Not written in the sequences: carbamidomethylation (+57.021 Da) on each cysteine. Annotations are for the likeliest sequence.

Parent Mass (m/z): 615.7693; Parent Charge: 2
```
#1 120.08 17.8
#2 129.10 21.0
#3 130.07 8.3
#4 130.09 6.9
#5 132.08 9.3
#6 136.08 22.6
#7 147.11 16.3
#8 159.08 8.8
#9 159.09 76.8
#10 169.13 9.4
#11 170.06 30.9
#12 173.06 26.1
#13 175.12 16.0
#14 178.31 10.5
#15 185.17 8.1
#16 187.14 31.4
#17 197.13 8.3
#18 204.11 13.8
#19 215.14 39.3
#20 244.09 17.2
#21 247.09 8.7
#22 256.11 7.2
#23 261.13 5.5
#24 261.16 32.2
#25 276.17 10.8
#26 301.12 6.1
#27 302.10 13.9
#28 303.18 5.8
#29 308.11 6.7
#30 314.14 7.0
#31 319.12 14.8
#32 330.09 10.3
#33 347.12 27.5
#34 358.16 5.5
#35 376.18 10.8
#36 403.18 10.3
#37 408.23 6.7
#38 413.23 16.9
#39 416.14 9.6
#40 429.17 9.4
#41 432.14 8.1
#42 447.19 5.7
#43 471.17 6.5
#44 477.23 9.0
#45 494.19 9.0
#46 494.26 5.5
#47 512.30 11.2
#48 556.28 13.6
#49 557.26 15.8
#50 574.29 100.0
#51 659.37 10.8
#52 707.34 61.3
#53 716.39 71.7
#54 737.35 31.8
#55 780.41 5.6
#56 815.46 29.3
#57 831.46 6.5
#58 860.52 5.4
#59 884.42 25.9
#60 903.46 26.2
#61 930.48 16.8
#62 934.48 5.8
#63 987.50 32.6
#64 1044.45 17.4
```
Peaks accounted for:
147.11  y1
261.16  y2
376.18  y3
477.23  y4
574.29  y5
737.35  y6
884.42  y7
1044.45  y8
347.12  b2
494.19  b3
129.10  y1-H2O
130.09  y1-NH3
556.28  y5-H2O
557.26  y5-NH3
319.12  a2
314.14  int(PTD)
471.17  int(CFY)
120.08  F immonium
136.08  Y immonium
159.09  W immonium
Peptide: WCFYPTDNK [high]
Formula: C57H75N13O16S
Error: +5.3 ppm
Intensity explained: 42%
Backbone bonds with an ion: 8 of 8
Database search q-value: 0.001
Observed mass: 1229.524 Da
Order not fixed by the main ion series: none

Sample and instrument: Peptides were produced with trypsin as the protease. Acquisition was done on Orbitrap Fusion Lumos.